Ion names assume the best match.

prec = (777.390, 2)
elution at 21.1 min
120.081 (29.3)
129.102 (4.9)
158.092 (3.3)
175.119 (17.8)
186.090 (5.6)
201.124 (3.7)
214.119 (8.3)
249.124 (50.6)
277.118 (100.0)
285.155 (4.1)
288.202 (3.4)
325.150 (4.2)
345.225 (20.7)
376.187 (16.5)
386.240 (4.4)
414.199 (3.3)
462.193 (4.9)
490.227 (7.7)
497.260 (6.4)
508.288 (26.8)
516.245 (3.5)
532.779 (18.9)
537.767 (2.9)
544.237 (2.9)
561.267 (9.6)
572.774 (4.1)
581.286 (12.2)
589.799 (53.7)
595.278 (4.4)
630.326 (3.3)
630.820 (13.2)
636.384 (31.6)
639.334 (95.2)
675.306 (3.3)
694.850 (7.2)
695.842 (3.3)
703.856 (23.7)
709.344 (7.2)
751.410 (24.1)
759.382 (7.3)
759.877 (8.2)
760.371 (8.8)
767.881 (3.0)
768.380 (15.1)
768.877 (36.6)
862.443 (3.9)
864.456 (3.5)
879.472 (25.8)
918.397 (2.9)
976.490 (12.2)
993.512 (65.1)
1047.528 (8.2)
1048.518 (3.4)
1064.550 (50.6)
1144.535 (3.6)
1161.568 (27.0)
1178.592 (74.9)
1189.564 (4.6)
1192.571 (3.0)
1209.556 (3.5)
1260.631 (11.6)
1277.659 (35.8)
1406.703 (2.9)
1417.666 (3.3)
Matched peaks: 277.118 -> b2+, 639.334 -> y11++, 1178.592 -> y10+, 993.512 -> y8+, 589.799 -> y10++, 249.124 -> a2+, 1064.550 -> y9+, 768.877 -> parent-NH3++, 1277.659 -> y11+, 636.384 -> y5+, 120.081 -> imm(F), 1161.568 -> y10-NH3+, 508.288 -> y4+, 879.472 -> y7+, 751.410 -> y6+, 703.856 -> y12++, 345.225 -> y3+, 532.779 -> y9++, 175.119 -> y1+, 376.187 -> b3+, 768.380 -> parent-H2O++, 630.820 -> y11-NH3++, 581.286 -> y10-NH3++, 976.490 -> y8-NH3+, 1260.631 -> y11-NH3+, 561.267 -> b5+, 214.119 -> int VN, 1047.528 -> y9-NH3+, 490.227 -> b4+, 694.850 -> y12-H2O++, 497.260 -> y8++, 285.155 -> int VNA, 862.443 -> y7-NH3+, 1209.556 -> b10+, 288.202 -> y2+, 675.306 -> b6+, 630.326 -> y11-H2O++, 158.092 -> y1-NH3+, 414.199 -> int EVNA, 1406.703 -> y12+, 918.397 -> b8+, 544.237 -> b5-NH3+
Leading candidate: FEVNANQDKYGIR
How sure: 0.99
Formula: C68H104N20O22
Calculated monoisotopic mass: 1552.7634 Da
Intensity explained: 91%
Bond coverage: 12 of 12
Protein: histidine kinase (Celly_1787, F0RBX6)
Location: 350-362
Organism: Cellulophaga lytica
Observed mass: 1552.765 Da
Termini: one end was not made by the enzyme
Order not fixed by the main ion series: none

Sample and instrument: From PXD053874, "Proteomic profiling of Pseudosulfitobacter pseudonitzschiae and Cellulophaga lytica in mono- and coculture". The study's record names Cellulophaga lytica and Pseudosulfitobacter pseudonitzschiae. Sample conditions: material: cells from agar colonies; medium: RMAR agar (1.2% agar). Digested with trypsin. Instrument: Orbitrap Exploris 480 (fragmentation by HCD).